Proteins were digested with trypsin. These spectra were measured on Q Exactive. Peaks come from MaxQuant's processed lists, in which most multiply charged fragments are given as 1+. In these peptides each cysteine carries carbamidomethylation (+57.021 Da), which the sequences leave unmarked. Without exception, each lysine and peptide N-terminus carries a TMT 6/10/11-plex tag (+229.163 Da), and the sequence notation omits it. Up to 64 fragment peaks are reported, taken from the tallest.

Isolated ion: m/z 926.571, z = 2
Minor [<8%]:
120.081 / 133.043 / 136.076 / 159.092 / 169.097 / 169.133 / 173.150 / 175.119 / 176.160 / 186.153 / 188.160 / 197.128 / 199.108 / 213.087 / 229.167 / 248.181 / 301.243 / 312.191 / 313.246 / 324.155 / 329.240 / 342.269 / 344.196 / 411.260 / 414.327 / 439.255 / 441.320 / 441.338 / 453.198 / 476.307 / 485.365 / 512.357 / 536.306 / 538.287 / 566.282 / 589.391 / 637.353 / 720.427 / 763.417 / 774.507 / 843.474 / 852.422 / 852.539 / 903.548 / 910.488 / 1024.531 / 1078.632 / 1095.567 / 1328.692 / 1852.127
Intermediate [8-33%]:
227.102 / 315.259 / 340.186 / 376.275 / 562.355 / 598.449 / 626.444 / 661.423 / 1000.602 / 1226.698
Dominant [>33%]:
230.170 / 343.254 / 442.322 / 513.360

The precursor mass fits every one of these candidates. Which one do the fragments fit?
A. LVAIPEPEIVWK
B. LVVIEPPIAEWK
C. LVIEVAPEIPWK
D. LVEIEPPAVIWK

Selected: A, LVAIPEPEIVWK. Matched b and y ions by option: 13 for A, 4 for B, 4 for C and 6 for D.

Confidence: very strong
Matched peaks: 159.092 immonium W, 199.108 int(PE-CO), 227.102 int(PE), 230.170 whole tag, 315.259 a_1, 324.155 int(PEP), 340.186 int(IPE), 343.254 b_1, 376.275 y_1, 414.327 a_2, 439.255 int(PEIV), 442.322 b_2, 453.198 int(PEPE), 485.365 a_3, 513.360 b_3, 562.355 y_2, 566.282 int(PEPEI), 598.449 a_4, 626.444 b_4, 661.423 y_3, 774.507 y_4, 852.539 b_6, 903.548 y_5, 1000.602 y_6, 1078.632 b_8, 1226.698 y_8, 1852.127 p